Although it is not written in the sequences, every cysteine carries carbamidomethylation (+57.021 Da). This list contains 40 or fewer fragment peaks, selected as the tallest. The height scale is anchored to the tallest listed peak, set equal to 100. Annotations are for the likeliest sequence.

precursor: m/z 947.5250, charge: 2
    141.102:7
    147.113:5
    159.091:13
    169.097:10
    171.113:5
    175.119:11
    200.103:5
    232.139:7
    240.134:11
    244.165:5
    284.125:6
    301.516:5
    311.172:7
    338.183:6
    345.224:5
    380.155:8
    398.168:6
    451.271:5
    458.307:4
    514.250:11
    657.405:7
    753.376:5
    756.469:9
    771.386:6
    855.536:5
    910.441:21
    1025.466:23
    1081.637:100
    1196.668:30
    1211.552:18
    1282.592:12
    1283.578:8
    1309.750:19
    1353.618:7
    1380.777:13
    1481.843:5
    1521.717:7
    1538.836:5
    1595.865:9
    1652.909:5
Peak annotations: 175.119: y1 +R | 232.139: y2 +G | 345.224: y3 +L | 458.307: y4 +L | 657.405: y6 +AQ | 756.469: y7 +V | 855.536: y8 +V | 1081.637: y10 +PE | 1196.668: y11 +D | 1309.750: y12 +L | 1380.777: y13 +A | 1481.843: y14 +T | 1538.836: y15 +G | 1595.865: y16 +G | 171.113: b2 +VA | 338.183: b4-H2O | 200.103: internal AQ
Possible sequences: {"VAQGGTALDPEVVAQLLGR": 0.99}
Elemental formula: C82H140N24O27
Calculated monoisotopic mass: 1893.0320 Da
Precursor error: +1.8 ppm
Intensity explained: 54%
Cleavages seen: 15 of 18
Organism: Streptomyces peucetius
Stretches of unproven order: V1-A2, P10-E11, A14-Q15

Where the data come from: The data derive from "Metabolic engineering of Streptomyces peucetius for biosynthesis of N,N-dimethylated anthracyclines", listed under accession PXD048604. Sample origin: Streptomyces peucetius subsp. caesius. Protease used: trypsin. Fragmentation was carried out by HCD, with Q Exactive HF as the instrument.